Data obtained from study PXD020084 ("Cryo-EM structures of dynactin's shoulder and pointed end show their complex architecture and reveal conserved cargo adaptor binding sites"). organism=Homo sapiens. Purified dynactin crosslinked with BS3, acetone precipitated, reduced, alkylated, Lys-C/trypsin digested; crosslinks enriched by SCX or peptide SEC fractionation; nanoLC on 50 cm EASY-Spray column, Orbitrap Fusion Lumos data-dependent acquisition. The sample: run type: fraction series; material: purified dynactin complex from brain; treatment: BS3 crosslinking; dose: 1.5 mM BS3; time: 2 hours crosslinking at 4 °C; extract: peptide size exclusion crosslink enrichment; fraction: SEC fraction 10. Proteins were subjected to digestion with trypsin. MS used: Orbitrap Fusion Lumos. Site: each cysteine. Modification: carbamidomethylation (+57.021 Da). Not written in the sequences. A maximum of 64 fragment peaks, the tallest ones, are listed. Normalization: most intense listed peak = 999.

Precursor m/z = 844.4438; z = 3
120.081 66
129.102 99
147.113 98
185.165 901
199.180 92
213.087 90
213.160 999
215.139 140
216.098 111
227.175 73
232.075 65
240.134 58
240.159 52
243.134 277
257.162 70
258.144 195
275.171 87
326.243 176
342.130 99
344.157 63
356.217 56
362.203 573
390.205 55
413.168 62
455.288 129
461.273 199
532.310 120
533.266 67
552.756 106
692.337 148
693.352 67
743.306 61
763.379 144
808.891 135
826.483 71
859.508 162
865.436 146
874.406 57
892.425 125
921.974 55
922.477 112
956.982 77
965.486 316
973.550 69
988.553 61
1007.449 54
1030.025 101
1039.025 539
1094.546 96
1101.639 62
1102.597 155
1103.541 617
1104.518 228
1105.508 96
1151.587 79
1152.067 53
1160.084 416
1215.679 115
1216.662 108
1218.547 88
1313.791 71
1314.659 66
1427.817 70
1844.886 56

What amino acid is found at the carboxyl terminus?
K (lysine).

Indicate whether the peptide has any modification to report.
No.

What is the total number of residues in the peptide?
The peptide has 22 residues.

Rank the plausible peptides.
  VLIEFSLLRLENPDEACAVSQK (99%)

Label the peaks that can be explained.
120.08 -> imm F | 129.10 -> y1-H2O | 147.11 -> y1 | 185.17 -> a2 | 199.18 -> int. LI-CO | 213.09 -> int. PD | 213.16 -> b2 | 215.14 -> int. IE-CO | 216.10 -> int. SQ | 227.18 -> int. LI | 232.08 -> int. AC | 243.13 -> int. IE | 257.16 -> y2-H2O | 258.14 -> y2-NH3 | 275.17 -> y2 | 326.24 -> b3 | 342.13 -> int. PDE | 356.22 -> int. LIE | 362.20 -> y3 | 390.21 -> int. IEF | 413.17 -> int. PDEA | 455.29 -> b4 | 461.27 -> y4 | 532.31 -> y5 | 552.76 -> y10++ | 692.34 -> y6 | 763.38 -> y7 | 808.89 -> y14++ | 865.44 -> y15++ | 874.41 -> y8-H2O | 892.43 -> y8 | 921.97 -> y16++ | 922.48 -> y16++ M+1 | 956.98 -> y17-NH3++ | 965.49 -> y17++ | 1007.45 -> y9 | 1030.03 -> y18-H2O++ | 1039.03 -> y18++ | 1094.55 -> y19-H2O++ | 1103.54 -> y19++ | 1104.52 -> y10 | 1151.59 -> y20-NH3++ | 1160.08 -> y20++ | 1218.55 -> y11 | 1313.79 -> b11 | 1427.82 -> b12

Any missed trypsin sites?
Yes: after R9 (1 in all).

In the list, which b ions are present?
b2, b3, b4, b11 and b12.